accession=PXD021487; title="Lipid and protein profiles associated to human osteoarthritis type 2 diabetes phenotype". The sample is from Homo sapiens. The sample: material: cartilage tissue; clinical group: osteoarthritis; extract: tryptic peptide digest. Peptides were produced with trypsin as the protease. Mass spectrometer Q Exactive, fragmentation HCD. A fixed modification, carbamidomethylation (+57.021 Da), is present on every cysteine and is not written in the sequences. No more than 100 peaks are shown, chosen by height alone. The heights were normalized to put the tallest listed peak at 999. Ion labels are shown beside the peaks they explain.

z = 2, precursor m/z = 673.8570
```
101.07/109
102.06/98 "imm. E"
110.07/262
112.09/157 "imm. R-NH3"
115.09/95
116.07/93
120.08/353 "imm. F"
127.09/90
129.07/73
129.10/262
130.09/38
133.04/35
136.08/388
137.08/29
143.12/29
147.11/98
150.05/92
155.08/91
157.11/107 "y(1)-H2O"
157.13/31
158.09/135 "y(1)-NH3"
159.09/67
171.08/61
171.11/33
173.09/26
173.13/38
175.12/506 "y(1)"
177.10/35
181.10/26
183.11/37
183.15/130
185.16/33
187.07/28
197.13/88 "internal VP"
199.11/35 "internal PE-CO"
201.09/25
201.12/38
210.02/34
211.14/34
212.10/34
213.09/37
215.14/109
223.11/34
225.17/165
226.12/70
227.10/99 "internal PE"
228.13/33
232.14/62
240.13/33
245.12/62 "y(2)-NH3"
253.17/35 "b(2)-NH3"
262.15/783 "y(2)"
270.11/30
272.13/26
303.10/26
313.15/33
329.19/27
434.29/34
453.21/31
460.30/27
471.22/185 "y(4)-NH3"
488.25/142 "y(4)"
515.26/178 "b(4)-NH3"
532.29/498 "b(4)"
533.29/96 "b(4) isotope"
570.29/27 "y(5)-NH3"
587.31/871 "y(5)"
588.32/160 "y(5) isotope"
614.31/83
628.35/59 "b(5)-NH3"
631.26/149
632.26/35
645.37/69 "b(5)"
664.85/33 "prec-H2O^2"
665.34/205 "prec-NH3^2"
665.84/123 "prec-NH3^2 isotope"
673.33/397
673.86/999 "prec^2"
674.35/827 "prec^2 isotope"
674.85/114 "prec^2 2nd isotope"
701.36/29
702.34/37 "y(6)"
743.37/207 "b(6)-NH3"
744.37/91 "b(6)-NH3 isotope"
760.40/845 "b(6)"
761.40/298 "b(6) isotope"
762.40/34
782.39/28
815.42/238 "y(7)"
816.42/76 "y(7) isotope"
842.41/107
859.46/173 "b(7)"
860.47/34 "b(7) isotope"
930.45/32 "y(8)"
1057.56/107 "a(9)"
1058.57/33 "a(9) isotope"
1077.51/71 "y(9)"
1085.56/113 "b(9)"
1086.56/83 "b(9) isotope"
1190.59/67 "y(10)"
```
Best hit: RLFN(+0.98)LDVPESR
Confidence: 0.99
Elemental formula: C59H95N17O19; Precursor error: +0.3 ppm; Matched intensity: 70%; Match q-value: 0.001; From protein: Cartilage intermediate layer protein 1 (CILP, O75339); Species: Homo sapiens; Measured neutral mass: 1345.699 Da